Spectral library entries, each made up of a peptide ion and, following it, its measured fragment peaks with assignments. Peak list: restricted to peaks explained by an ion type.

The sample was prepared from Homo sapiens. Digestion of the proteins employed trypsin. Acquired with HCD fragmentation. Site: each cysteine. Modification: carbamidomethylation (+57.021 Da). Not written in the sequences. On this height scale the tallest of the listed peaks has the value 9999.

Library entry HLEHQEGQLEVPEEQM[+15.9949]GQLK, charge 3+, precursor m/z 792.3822
```
102.055 = 157 imm E
110.071 = 301 imm H
147.113 = 187 y(1)
186.087 = 121 int(GQ)
199.108 = 190 int(PE-CO)
227.103 = 285 int(PE)
243.133 = 399 int(LE)
251.151 = 245 b(2)
260.201 = 122 y(2)
356.146 = 212 int(PEE)
387.679 = 370 b(6)²⁺
416.194 = 292 b(7)²⁺
471.213 = 147 b(8)-H2O²⁺
480.221 = 6777 b(8)²⁺
506.260 = 901 y(9)-CH4SO²⁺
517.252 = 371 b(4)
529.260 = 199 y(9)-H2O²⁺
536.763 = 4238 b(9)²⁺
538.258 = 5971 y(9)²⁺
579.281 = 121 y(10)-NH3²⁺
592.771 = 1041 b(10)-NH3²⁺
601.284 = 9594 b(10)²⁺
641.816 = 332 b(11)-H2O²⁺
645.318 = 381 b(5)
650.819 = 1359 b(11)²⁺
720.370 = 274 y(6)
774.352 = 617 b(6)
831.378 = 488 b(7)
849.418 = 554 y(7)
959.434 = 1506 b(8)
978.454 = 603 y(8)
1011.509 = 2680 y(9)-CH4SO
1057.496 = 270 y(9)-H2O
1058.483 = 348 b(18)²⁺
1072.518 = 680 b(9)
1075.508 = 9999 y(9)
1110.581 = 372 y(10)-CH4SO
1174.578 = 1229 y(10)
1201.561 = 2203 b(10)
1272.638 = 358 a(11)
1300.627 = 1898 b(11)
1303.627 = 555 y(11)
1416.698 = 238 y(12)
```
Confidence: confident, 99%

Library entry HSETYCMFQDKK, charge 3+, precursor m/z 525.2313
```
101.071 = 1369 imm Q
102.055 = 1371 imm E
104.053 = 3835 imm M
110.071 = 9999 imm H
120.081 = 5566 imm F
129.102 = 9765 y(1)-H2O
130.086 = 2212 y(1)-NH3
133.043 = 6161 imm C(cam)
136.076 = 9057 imm Y
147.113 = 2641 y(1)
187.107 = 491 y(3)-NH3²⁺
217.082 = 505 int(SE)
225.098 = 2082 b(2)
244.092 = 589 int(QD)
244.129 = 937 int(DK)
257.197 = 608 y(2)-H2O
275.207 = 2878 y(2)
276.133 = 771 int(FQ)
309.629 = 463 b(5)²⁺
354.141 = 624 b(3)
372.187 = 492 int(QDK)
390.232 = 869 y(3)
391.162 = 721 int(FQD)
437.177 = 1637 b(4)-H2O
455.188 = 3010 b(4)
500.282 = 513 y(4)-H2O
518.294 = 979 y(4)
590.258 = 693 a(5)
600.241 = 1080 b(5)-H2O
618.252 = 1999 b(5)
665.361 = 2898 y(5)
760.270 = 594 b(6)-H2O
778.283 = 1584 b(6)
796.400 = 1456 y(6)
909.320 = 485 b(7)
956.434 = 768 y(7)
```
Confidence: confident, 99%